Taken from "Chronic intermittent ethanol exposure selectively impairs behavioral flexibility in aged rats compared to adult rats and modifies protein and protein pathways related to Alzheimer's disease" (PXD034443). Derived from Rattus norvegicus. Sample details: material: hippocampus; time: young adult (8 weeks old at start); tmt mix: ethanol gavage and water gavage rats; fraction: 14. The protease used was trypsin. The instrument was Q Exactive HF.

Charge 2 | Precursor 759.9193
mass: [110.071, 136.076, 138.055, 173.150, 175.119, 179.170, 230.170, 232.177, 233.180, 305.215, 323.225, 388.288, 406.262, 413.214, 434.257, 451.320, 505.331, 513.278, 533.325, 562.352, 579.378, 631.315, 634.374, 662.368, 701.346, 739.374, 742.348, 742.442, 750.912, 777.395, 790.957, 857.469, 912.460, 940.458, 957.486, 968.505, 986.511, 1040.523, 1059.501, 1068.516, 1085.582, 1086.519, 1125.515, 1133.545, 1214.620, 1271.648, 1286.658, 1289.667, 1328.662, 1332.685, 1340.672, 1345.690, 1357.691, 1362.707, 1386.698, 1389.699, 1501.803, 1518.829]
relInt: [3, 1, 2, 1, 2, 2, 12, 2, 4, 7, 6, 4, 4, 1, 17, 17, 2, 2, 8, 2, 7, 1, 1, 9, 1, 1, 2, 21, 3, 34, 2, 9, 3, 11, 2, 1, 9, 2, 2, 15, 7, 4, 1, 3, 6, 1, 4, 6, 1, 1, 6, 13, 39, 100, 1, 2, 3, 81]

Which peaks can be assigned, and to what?
Y immonium: 136.076
whole tag: 305.215
a1: 406.262
b1: 434.257
y1: 451.320
a2: 505.331
b2: 533.325
y2-17: 562.352
y2: 579.378
a3: 634.374
b3: 662.368
y3: 742.442
p-18^2: 750.912
b4: 777.395
y4: 857.469
a5: 912.460
b5: 940.458
y5-18: 968.505
y5: 986.511
a6: 1040.523
b6: 1068.516
y6: 1085.582
p: 1518.829

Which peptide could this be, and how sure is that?
[TMTpro]-EVEDYQK[TMTpro] (confidence 99%)

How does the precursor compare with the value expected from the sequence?
The m/z calculates to 759.9184, so the error is +1.2 ppm.

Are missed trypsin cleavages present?
No missed sites.

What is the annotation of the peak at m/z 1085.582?
The ion observed at m/z 1085.582 is y6. It represents the last 6 residues (VEDYQK), charge 1+.